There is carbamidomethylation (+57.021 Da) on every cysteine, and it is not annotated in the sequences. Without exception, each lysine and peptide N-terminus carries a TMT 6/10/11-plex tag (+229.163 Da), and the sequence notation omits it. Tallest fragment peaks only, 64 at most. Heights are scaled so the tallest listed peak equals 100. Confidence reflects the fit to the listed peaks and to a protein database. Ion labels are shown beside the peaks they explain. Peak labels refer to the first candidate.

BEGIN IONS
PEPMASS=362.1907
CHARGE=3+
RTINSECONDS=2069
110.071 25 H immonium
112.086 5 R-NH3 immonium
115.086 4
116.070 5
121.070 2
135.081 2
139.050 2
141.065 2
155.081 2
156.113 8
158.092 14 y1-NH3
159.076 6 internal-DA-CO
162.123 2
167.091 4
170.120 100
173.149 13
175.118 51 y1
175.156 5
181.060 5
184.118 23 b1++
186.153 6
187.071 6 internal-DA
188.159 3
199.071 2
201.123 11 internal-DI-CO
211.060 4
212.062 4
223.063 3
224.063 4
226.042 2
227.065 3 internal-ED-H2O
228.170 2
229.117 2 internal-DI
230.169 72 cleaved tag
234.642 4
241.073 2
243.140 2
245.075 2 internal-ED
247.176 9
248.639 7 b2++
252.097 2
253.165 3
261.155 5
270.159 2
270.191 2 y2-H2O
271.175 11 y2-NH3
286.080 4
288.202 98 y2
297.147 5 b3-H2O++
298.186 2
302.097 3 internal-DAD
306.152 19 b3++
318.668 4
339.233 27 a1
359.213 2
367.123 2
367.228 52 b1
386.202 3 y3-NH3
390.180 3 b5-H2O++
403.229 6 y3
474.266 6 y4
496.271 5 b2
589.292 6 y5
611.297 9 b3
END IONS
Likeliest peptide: HEDADIR - 99%
Modified residues: only the fixed ones
Molecular formula: C42[13C]4H74N13[15N]O16
Theoretical neutral mass: 1083.5512 Da
Share of listed intensity explained: 68%
Source protein: Beta-glucuronidase (GUSB, P08236)
Protein positions: 351-357
Order not fixed by the main ion series: none

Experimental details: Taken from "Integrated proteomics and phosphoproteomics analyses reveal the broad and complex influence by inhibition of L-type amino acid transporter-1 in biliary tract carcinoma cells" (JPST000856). Sample species: Homo sapiens. Experimental condition: strain: KKU-055; material: biliary tract cancer cells; extract: whole proteome. The enzyme used for digestion was trypsin. Spectra from Q Exactive.